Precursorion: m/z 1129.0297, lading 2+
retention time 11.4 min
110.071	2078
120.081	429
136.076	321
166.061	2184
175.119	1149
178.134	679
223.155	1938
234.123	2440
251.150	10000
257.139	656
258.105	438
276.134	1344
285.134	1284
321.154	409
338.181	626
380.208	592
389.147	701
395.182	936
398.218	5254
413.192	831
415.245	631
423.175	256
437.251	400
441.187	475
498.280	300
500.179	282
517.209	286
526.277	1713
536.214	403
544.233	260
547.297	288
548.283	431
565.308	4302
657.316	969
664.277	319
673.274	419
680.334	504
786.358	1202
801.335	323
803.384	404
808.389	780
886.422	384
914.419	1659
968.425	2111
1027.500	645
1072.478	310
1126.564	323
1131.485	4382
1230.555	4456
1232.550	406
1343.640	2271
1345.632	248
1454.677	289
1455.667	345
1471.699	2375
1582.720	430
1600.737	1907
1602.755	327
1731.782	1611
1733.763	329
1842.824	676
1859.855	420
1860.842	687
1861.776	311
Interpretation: LHFQMEQIVYC(+57.02)QDQVYR (confidence 0.70) / LHFQMEQLVYC(+57.02)QDQVYR (confidence 0.25)
Measured neutral mass: 2256.045 Da
Assignments (top candidate):
251.150: b2
398.218: b3
1230.555: y9
1131.485: y8
565.308: y4
1471.699: y11
1343.640: y10
968.425: y7
110.071: imm(H)
223.155: a2
1600.737: y12
526.277: b4
914.419: b7
1731.782: y13
276.134: internal-FQ
285.134: internal-HF
786.358: b6
175.119: y1
657.316: b5
413.192: internal-HFQ
808.389: y6
389.147: internal-QME
1860.842: y14 M+1
1842.824: y14-NH3
257.139: internal-HF-CO
1027.500: b8
338.181: y2
380.208: b3-H2O
680.334: y5
548.283: y4-NH3
1582.720: y12-H2O
120.081: imm(F)
1859.855: y14
321.154: y2-NH3
536.214: internal-FQME
437.251: y3
886.422: a7
1126.564: b9
136.076: imm(Y)
1072.478: y16^2
498.280: a4
1454.677: y11-NH3
547.297: y4-H2O
517.209: internal-QMEQ
544.233: internal-HFQM

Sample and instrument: Sample conditions: material: cells. Digestion protease: trypsin. For these measurements the instrument was Orbitrap Fusion Lumos.